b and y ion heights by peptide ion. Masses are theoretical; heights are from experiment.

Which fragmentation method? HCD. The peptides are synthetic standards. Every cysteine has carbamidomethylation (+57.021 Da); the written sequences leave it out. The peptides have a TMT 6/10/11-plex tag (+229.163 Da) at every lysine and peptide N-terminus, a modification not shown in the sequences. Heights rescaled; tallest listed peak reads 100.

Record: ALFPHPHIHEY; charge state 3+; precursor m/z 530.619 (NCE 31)
[182.081, 10] <y1>, [301.207, 3] <b1>, [311.124, 1] <y2>
[349.666, 2] <y5++>, [398.193, 11] <y6++>, [398.239, 13] <b5++>
[414.291, 23] <b2>, [446.766, 3] <b6++>, [448.183, 19] <y3>
[515.295, 36] <b7++>, [561.267, 6] <y4>, [561.360, 100] <b3>
[571.837, 29] <b8++>, [640.367, 17] <b9++>, [658.413, 7] <b4>
[698.326, 8] <y5>, [704.888, 5] <b10++>, [795.378, 20] <y6>
[795.471, 16] <b5>, [1029.490, 2] <y8>

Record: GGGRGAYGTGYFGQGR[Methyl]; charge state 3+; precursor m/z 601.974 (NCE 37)
[189.135, 52] <y1>, [246.156, 10] <y2>, [279.172, 31] <b4++>
[287.192, 5] <b1>, [289.656, 5] <y5++>, [307.682, 8] <b5++>
[343.201, 6] <b6++>, [344.213, 3] <b2>, [371.188, 2] <y6++>
[374.215, 9] <y3>, [399.698, 1] <y7++>, [401.235, 11] <b3>
[424.732, 7] <b7++>, [431.236, 62] <y4>, [453.243, 10] <b8++>
[503.767, 11] <b9++>, [532.278, 47] <b10++>, [578.305, 68] <y5>
[613.809, 100] <b11++>, [687.344, 37] <b12++>, [702.344, 6] <y13++>
[715.854, 43] <b13++>, [730.855, 2] <y14++>, [741.368, 21] <y6>
[759.366, 7] <y15++>, [779.884, 35] <b14++>, [798.389, 52] <y7>
[808.394, 100] <b15++>, [899.437, 18] <y8>, [956.458, 42] <y9>
[1063.548, 5] <b10>, [1119.522, 11] <y10>, [1190.559, 6] <y11>
[1226.612, 3] <b11>, [1247.580, 12] <y12>, [1430.701, 3] <b13>

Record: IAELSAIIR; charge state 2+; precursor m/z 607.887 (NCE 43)
[175.119, 100] <y1>, [288.203, 11] <y2>, [343.254, 39] <b1>
[401.287, 5] <y3>, [414.291, 18] <b2>, [472.324, 6] <y4>
[543.334, 40] <b3>, [559.356, 9] <y5>, [656.418, 20] <b4>
[672.440, 23] <y6>, [743.450, 40] <b5>, [801.483, 9] <y7>
[814.487, 46] <b6>, [872.520, 33] <y8>, [927.571, 15] <b7>

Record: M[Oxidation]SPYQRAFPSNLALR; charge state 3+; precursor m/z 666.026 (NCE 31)
[175.119, 100] <y1>, [385.730, 20] <y7++>, [762.877, 40] <b11++>
[766.920, 100] <y13++>, [770.452, 100] <y7>, [810.436, 60] <y14++>
[854.938, 40] <b13++>, [911.480, 20] <b14++>, [917.520, 20] <y8>
[988.557, 40] <y9>

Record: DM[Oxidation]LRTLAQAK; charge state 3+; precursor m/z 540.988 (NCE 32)
[345.197, 50] <b1>, [376.276, 100] <y1>, [447.313, 100] <y2>
[575.371, 100] <y3>, [638.884, 50] <y9++>, [646.409, 100] <y4>

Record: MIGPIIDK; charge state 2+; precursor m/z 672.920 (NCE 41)
[361.211, 100] <b1>, [376.276, 79] <y1>, [474.295, 32] <b2>
[491.303, 22] <y2>, [531.316, 25] <b3>, [604.387, 21] <y3>
[628.369, 3] <b4>, [717.471, 5] <y4>, [741.453, 15] <b5>
[814.524, 10] <y5>, [854.537, 4] <b6>, [871.545, 22] <y6>
[969.564, 7] <b7>, [984.629, 9] <y7>

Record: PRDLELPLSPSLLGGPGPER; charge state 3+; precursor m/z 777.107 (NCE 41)
[175.119, 27] <y1>, [278.148, 2] <y5++>, [299.679, 38] <b3++>
[335.169, 3] <y7++>, [356.221, 10] <b4++>, [401.214, 8] <y3>
[420.742, 92] <b5++>, [458.236, 7] <y4>, [477.285, 55] <b6++>
[483.324, 3] <b2>, [525.811, 100] <b7++>, [555.289, 23] <y5>
[582.353, 28] <b8++>, [598.351, 14] <b3>, [612.310, 20] <y6>
[625.869, 16] <b9++>, [669.331, 86] <y7>, [711.435, 8] <b4>
[717.911, 6] <b11++>, [782.416, 53] <y8>, [840.478, 76] <b5>
[895.500, 21] <y9>, [936.543, 14] <b16++>, [953.562, 50] <b6>
[982.532, 30] <y10>, [1050.615, 4] <b7>, [1079.584, 58] <y11>
[1163.699, 7] <b8>, [1166.616, 24] <y12>, [1250.731, 7] <b9>
[1279.700, 6] <y13>, [1376.753, 5] <y14>

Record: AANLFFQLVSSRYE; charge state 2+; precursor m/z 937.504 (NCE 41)
[301.207, 77] <b1>, [372.244, 45] <b2>, [467.225, 7] <y3>
[486.287, 100] <b3>, [554.257, 9] <y4>, [599.371, 68] <b4>
[641.289, 13] <y5>, [740.357, 9] <y6>, [746.440, 59] <b5>
[853.441, 9] <y7>, [893.508, 21] <b6>, [981.500, 6] <y8>
[1021.567, 18] <b7>, [1128.568, 8] <y9>, [1134.651, 5] <b8>
[1233.719, 2] <b9>, [1275.637, 7] <y10>, [1502.764, 3] <y12>

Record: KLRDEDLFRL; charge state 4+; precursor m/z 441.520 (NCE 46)
[132.102, 6] <y1>, [286.209, 7] <b3+++>, [288.203, 14] <y2>
[294.218, 42] <b1++>, [324.552, 19] <b4+++>, [350.760, 28] <b2++>
[367.566, 17] <b5+++>, [405.908, 79] <b6+++>, [428.810, 5] <b3++>
[435.271, 100] <y3>, [486.324, 5] <b4++>, [492.626, 3] <b8+++>
[532.280, 9] <y8++>, [548.355, 24] <y4>, [550.845, 6] <b5++>
[587.428, 4] <b1>, [608.359, 24] <b6++>, [663.382, 7] <y5>
[792.425, 4] <y6>, [907.452, 6] <y7>